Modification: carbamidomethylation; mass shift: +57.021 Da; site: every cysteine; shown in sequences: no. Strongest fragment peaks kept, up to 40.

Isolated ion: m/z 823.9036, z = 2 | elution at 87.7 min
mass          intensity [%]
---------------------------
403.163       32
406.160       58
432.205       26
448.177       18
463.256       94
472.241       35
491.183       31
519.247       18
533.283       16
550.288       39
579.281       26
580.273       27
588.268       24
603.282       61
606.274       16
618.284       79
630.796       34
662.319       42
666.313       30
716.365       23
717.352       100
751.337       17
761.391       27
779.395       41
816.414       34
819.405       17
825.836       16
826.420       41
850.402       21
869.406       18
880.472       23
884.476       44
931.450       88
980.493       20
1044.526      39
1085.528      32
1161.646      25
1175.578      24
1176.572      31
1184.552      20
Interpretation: TLEQMLDVVWCPR (confidence 0.99)
Mods: only the fixed ones
Elemental formula: C72H115N19O21S2
Calculated monoisotopic mass: 1645.7956 Da
Precursor error: -1.8 ppm
Cleavages seen: 7 of 12
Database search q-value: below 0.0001
Protein match: RBR-type E3 ubiquitin transferase (B3G3Y7)
Residues the ladder does not order: T1-Q4, C11-R13
Peaks accounted for:
432.205 y3
472.241 b4
579.281 y9-H2O++
603.282 b5
618.284 y4
716.365 b6
717.352 y5
816.414 y6
931.450 y7
1044.526 y8
1175.578 y9
1176.572 y9 isotope

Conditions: Origin (species): Adineta vaga. Conditions of this sample: material: whole animal soluble protein extract. Digestion: trypsin. Acquired on timsTOF Pro.